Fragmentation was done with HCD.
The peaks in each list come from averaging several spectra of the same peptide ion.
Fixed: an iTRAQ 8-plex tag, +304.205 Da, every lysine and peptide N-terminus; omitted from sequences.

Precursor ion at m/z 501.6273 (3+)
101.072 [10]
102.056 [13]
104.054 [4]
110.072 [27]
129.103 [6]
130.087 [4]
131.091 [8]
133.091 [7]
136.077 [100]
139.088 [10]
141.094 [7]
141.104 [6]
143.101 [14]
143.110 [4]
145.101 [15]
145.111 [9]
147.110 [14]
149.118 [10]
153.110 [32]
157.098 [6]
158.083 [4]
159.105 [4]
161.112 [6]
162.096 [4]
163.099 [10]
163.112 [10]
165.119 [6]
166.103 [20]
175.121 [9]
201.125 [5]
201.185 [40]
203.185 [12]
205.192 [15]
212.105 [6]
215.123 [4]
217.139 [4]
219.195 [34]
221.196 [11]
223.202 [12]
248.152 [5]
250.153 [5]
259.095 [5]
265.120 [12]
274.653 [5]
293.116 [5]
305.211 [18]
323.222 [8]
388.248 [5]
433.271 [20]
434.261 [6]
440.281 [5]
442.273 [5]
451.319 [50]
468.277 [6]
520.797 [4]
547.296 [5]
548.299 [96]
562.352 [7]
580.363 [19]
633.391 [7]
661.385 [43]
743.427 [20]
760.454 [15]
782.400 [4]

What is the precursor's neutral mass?
The expression (m/z − 1.00728) × 3 evaluates to 1501.860 Da.

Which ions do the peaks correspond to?
451.319 y1
580.363 y2
743.427 y3
433.271 b1
548.299 b2
661.385 b3
760.454 b4
562.352 y2-18
633.391 a3
265.120 int YE-28
293.116 int YE
101.072 imm Q
102.056 imm E
136.077 imm Y
305.211 cleaved tag

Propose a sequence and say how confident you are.
1) QDLVYEK - 0.99